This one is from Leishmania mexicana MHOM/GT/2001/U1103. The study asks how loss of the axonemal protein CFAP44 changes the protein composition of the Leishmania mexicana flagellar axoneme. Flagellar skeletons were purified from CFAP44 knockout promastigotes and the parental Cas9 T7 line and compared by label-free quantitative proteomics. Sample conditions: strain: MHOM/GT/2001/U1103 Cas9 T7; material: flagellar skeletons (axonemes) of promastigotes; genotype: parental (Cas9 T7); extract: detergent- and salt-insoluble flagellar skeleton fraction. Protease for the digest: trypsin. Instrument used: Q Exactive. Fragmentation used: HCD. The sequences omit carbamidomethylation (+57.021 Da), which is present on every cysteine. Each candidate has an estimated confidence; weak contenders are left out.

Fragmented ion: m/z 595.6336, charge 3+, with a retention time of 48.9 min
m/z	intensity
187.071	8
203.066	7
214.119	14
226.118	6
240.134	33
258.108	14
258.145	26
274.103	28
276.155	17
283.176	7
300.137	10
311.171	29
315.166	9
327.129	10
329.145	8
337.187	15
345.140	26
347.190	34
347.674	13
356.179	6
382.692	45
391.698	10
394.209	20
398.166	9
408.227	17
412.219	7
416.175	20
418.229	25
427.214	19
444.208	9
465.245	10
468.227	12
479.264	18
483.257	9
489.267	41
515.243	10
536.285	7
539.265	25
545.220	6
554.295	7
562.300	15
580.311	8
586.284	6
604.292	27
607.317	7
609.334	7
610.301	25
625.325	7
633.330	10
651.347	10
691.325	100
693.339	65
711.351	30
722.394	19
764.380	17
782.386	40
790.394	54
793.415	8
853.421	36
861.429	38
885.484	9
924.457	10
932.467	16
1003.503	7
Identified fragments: 187.071 (internal DA); 203.066 (internal SD); 214.119 (internal AAA); 240.134 (internal APA); 258.108 (internal DAA); 258.145 (y2-18); 274.103 (internal SDA); 276.155 (y2); 300.137 (b3); 311.171 (internal APAA); 315.166 (internal AAAT); 329.145 (internal DAAA); 337.187 (internal PAPA); 345.140 (internal SDAA); 347.190 (y3); 412.219 (internal PAAAT); 418.229 (y4); 468.227 (b5); 479.264 (internal PAPAAA); 483.257 (internal PAAATA); 489.267 (y5); 539.265 (b6); 586.284 (y6-18); 604.292 (y6); 610.301 (b7); 691.325 (y7); 693.339 (b8-18); 711.351 (b8); 764.380 (b9-18); 782.386 (b9); 790.394 (y8); 853.421 (b10); 861.429 (y9); 924.457 (b11); 932.467 (y10); 1003.503 (y11)
Ranking: {"MPAPAAATAAAAVSDAAAEK": "firm"}
Chemical formula: C75H125N21O27S; Share of listed intensity explained: 73%; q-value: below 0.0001; Precursor neutral mass: 1783.879 Da; Order taken from the database: M1-A3, P4-A5, E19-K20